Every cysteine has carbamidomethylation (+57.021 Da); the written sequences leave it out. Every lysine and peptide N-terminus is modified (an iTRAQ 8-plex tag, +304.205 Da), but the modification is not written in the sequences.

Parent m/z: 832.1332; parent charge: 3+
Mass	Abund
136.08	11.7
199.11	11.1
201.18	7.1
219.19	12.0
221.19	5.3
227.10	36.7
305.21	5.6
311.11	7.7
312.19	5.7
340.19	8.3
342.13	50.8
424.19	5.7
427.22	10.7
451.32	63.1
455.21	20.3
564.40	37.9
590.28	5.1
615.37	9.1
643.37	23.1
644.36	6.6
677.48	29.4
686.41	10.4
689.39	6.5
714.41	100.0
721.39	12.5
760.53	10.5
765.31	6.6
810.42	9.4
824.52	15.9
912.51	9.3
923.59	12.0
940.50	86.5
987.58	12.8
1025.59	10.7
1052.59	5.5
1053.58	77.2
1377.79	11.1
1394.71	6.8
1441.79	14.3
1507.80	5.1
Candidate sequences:
* AN[Ammonia-loss]GLAPEIPEDLYM[Oxidation]LIK [70%]
Precursor neutral mass: 2493.378 Da
Interpreted peaks: 714.41 is b5; 940.50 is b7; 1053.58 is b8; 451.32 is y1; 342.13 is int(PED); 564.40 is y2; 227.10 is int(PE); 677.48 is y3; 643.37 is b4; 455.21 is int(IPED); 824.52 is y4; 1441.79 is y9; 987.58 is y5; 721.39 is y9^2; 923.59 is y5-CH4SO; 136.08 is Y immonium; 1377.79 is y9-CH4SO; 199.11 is int(PE-CO); 1025.59 is a8; 686.41 is a5; 912.51 is a7; 615.37 is a4; 340.19 is int(PEI); 311.11 is int(YM[Oxidation]); 1394.71 is b11; 765.31 is int(PEDLYM[Oxidation]); 689.39 is y9-CH4SO^2; 424.19 is int(LYM[Oxidation]); 305.21 is intact tag; 1507.80 is b12

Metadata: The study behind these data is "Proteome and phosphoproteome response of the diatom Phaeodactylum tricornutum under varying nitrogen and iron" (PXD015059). organism=Phaeodactylum tricornutum. Experimental condition: material: cells. The protease used was trypsin. MS/MS acquired on LTQ Orbitrap Velos.